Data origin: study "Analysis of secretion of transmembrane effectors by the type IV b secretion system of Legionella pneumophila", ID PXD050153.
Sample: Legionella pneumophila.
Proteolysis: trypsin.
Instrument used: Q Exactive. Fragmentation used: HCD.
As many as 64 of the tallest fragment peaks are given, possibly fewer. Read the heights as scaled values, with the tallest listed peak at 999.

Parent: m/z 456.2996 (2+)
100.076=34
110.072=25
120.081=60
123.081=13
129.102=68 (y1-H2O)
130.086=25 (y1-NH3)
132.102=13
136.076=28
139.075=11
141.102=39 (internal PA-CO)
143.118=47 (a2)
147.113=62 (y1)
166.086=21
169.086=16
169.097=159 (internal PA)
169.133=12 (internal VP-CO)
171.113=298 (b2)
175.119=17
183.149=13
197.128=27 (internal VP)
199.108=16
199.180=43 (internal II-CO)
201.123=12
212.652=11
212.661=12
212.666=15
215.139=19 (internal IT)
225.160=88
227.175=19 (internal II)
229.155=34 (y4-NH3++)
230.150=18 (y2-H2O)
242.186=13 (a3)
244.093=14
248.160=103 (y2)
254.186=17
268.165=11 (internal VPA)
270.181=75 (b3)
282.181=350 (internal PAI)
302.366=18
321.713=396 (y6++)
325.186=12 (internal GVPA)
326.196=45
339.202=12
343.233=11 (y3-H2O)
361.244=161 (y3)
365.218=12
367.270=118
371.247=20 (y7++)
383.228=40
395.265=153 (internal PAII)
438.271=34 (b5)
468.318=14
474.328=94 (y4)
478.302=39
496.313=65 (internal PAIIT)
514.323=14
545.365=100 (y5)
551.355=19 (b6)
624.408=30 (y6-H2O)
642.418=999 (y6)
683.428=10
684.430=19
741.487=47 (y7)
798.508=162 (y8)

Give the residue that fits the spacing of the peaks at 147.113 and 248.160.
The gap equals 101.047 and corresponds to threonine (T), which has a residue mass of 101.048.

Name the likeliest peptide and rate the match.
LGVPAIITK
Probability: 99%
Other candidates: -